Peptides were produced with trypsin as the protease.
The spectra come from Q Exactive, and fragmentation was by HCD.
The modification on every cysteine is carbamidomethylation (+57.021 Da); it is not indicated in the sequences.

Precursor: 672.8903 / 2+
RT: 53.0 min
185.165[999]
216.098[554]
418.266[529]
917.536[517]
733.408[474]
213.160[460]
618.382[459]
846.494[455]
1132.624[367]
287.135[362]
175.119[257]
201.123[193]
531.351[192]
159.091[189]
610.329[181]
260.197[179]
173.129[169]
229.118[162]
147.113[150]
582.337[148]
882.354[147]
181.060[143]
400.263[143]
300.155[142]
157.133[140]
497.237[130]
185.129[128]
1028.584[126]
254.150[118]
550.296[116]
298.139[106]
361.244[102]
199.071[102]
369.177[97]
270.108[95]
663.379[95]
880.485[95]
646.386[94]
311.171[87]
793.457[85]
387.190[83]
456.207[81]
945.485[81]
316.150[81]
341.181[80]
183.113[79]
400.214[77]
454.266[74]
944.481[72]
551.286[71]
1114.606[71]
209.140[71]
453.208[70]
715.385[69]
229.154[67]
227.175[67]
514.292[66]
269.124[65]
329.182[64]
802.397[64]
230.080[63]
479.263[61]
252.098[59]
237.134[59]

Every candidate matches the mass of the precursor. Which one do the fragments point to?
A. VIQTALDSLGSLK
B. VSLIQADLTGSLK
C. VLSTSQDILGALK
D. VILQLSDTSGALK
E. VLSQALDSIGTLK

E (VLSQALDSIGTLK).

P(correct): 0.99
Fragment ions: [(185.165, "a2"), (216.098, "int SQ"), (418.266, "y4"), (917.536, "y9"), (733.408, "y7"), (213.160, "b2"), (618.382, "y6"), (846.494, "y8"), (1132.624, "y11"), (287.135, "int SQA"), (201.123, "int LS"), (531.351, "y5"), (260.197, "y2"), (173.129, "int LS-28"), (229.118, "int LD"), (147.113, "y1"), (300.155, "int ALD"), (157.133, "int AL-28"), (185.129, "int AL"), (298.139, "int LDS-18"), (361.244, "y3"), (311.171, "int LSQ-18"), (387.190, "int ALDS"), (316.150, "int LDS"), (183.113, "int LS-18"), (1114.606, "y11-18"), (514.292, "y10-18(2+)"), (269.124, "int SQA-18"), (329.182, "int LSQ")]